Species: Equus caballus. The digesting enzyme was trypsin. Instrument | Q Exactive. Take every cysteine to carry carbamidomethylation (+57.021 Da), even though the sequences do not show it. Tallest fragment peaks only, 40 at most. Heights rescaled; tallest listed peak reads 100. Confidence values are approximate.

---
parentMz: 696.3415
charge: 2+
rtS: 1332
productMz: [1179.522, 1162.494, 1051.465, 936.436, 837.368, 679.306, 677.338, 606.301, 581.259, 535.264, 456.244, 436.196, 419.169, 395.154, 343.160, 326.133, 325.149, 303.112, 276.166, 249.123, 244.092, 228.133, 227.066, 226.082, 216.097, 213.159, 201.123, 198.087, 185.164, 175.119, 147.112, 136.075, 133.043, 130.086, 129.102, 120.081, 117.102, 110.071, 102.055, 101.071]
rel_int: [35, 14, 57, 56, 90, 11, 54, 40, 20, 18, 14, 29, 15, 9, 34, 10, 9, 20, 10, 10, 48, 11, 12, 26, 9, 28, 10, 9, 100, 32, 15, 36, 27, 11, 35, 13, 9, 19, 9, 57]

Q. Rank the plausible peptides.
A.
* LVQDVCAAVCTR, very strong, 99%

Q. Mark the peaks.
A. 175.12 = y_1+ +R; 276.17 = y_2+ +T; 436.20 = y_3+ +C; 535.26 = y_4+ +V; 606.30 = y_5+ +A; 677.34 = y_6+ +A; 837.37 = y_7+ +C; 936.44 = y_8+ +V; 1051.47 = y_9+ +D; 1179.52 = y_10+ +Q; 213.16 = b_2+ +LV; 456.24 = b_4+ +QD; 419.17 = y_3-NH3+; 1162.49 = y_10-NH3+; 581.26 = y_10-H2O++; 185.16 = a_2+; 216.10 = int(QD-CO); 228.13 = int(VQ); 244.09 = int(QD); 303.11 = int(CAA); 343.16 = int(VQD); 101.07 = Imm-Q; 133.04 = Imm-C(cam)

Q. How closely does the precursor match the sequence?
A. The m/z calculates to 696.3421, so the error is -0.9 ppm.

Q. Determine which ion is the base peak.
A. For m/z 185.164, the assignment is a_2+: the first 2 residues (LV), charge 1+, minus CO.